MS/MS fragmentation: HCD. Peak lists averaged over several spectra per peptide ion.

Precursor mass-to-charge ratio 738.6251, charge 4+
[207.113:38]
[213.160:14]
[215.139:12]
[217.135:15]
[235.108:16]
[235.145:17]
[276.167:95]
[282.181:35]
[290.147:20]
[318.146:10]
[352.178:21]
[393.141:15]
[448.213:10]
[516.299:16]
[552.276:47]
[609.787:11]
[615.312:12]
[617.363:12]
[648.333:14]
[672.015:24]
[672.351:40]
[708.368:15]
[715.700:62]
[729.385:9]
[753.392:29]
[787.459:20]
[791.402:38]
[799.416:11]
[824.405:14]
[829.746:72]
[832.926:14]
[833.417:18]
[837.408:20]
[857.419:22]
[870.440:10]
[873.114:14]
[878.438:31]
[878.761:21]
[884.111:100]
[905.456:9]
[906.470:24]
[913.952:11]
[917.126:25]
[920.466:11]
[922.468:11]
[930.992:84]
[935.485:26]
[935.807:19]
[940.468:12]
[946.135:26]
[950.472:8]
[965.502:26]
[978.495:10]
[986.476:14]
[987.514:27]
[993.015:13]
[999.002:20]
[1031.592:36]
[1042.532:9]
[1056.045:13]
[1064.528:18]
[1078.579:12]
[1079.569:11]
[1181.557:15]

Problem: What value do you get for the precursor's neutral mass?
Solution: Applying (m/z − 1.00728) × 4 yields 2950.471 Da.

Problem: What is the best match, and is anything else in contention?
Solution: FSTNYDLHLPVDVEDKIKEFIGDTR (confidence 99%)

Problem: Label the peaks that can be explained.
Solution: a2 (207.113), b2 (235.108), y2 (276.167), b3-H2O (318.146), internal-NYD (393.141), y4 (448.213), y6 (708.368), y14-NH3 2+ (824.405), y14 2+ (832.926), y14 2+ M+1 (833.417), y7 (837.408), y23 3+ (906.470), y16-NH3 2+ (922.468), y16 2+ (930.992), y24 3+ (935.485), y24 3+ M+1 (935.807), y8 (965.502), y17 2+ (987.514), y18 2+ (1056.045), y9 (1078.579), y9 M+1 (1079.569)

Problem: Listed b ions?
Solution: b2.